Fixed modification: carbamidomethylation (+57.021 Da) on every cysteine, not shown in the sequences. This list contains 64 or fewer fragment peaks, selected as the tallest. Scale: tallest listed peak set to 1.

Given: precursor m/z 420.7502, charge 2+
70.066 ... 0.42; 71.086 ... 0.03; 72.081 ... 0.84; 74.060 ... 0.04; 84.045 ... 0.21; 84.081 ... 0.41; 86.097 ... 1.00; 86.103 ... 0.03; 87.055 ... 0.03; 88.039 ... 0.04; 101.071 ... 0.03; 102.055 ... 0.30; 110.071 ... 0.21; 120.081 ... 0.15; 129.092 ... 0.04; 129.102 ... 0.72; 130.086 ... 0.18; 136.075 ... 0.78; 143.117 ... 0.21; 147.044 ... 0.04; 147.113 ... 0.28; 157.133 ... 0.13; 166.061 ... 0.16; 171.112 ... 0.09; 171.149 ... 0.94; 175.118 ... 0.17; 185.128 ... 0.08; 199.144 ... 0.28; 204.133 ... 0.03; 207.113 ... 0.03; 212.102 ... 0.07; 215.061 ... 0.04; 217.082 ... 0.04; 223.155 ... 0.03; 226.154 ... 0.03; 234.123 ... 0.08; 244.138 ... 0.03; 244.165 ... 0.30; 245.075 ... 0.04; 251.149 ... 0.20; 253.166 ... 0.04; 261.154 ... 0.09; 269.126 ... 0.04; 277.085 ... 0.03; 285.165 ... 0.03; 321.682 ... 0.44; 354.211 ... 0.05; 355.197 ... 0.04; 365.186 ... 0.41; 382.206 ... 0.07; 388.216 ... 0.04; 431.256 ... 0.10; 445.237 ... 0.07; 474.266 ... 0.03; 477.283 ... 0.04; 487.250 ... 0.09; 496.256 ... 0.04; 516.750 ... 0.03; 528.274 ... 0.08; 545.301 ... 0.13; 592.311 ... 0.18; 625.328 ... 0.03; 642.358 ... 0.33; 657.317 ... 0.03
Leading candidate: VVPNGLNK
Posterior probability: 0.98
Elemental formula: C37H65N11O11
Calculated monoisotopic mass: 839.4865 Da
Precursor mass error: -0.8 ppm
Matched intensity: 60%
Cleavages seen: 5 of 7
Protein: Enoyl-[acyl-carrier-protein] reductase, mitochondrial (100119843, A0A7M7LLY5)
Protein positions: 117-124
Organism: Nasonia vitripennis
Precursor neutral mass: 839.486 Da
Order not shown by the fragments: G5-L6
Fragment assignments:
86.097  imm L/I
171.149  a(2)
72.081  imm V
129.102  y(1)-H2O
321.682  y(6)(2+)
70.066  imm P
84.081  imm K-NH3
642.358  y(6)
199.144  b(2)
147.113  y(1)
143.117  int(GL-CO)
130.086  y(1)-NH3
545.301  y(5)
431.256  y(4)
261.154  y(2)
171.112  int(GL)
528.274  y(5)-NH3
382.206  int(PNGL)
212.102  int(PN)
269.126  int(PNG)
87.055  imm N
625.328  y(6)-NH3

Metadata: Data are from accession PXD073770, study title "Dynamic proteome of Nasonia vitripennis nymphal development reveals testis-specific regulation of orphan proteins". Biological source: Nasonia vitripennis. Protease for the digest: trypsin. The peptides were measured on Q Exactive HF.